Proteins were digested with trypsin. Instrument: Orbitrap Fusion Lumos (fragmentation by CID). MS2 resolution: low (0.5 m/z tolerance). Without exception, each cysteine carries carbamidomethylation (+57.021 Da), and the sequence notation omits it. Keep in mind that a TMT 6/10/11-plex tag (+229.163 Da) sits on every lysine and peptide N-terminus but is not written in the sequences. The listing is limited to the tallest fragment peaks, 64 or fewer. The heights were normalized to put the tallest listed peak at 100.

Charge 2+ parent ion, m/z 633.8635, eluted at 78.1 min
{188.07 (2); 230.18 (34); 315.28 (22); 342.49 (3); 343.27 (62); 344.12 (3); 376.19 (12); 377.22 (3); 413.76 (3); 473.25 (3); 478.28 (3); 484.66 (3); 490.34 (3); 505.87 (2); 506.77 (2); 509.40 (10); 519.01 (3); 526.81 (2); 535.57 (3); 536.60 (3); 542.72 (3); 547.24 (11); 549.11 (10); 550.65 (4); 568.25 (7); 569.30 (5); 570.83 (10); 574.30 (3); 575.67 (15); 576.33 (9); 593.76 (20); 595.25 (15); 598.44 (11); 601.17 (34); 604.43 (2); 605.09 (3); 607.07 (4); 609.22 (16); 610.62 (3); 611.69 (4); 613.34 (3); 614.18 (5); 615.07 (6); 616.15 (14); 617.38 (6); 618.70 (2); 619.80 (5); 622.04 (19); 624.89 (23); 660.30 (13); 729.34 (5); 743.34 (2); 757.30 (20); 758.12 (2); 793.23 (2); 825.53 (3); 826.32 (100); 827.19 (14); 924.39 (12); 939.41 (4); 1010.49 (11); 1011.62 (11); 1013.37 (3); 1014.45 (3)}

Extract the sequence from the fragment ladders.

The precursor sits at m/z 633.8635 with charge 2+, so the neutral mass is 1265.712 Da.

y series, C-terminal residue first, counted from water plus a proton (19.018):
y1 376.19: +357.17 = K(+229.16)
y2 490.34: +114.15 = N
y3 547.24: +56.90 = G
y4 660.30: +113.06 = L/I
y6 924.39: +264.09 = a gap consistent with T + Y
Whole peptide (MH+) minus the last y ion: 342.33 = L/I with the terminal +229.16

Sequence with mass gaps: L<gap 264.09>LGNK. L = Leu or Ile.

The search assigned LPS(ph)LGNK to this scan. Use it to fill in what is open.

The gap of 264.09 is PS(ph), calculated 264.051.
The peptide's calculated mass is 1265.715 Da.

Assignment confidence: secure, 99%
Assignments: a1 (315.28) | b1 (343.27) | y1 (376.19) | y1 M+1 (377.22) | y2-NH3 (473.25) | y2 (490.34) | y3 (547.24) | parent-H2O++ (624.89) | y4 (660.30) | y5-H3PO4 (729.34) | y6-H3PO4 (826.32) | y6-H3PO4 M+1 (827.19) | y6 (924.39)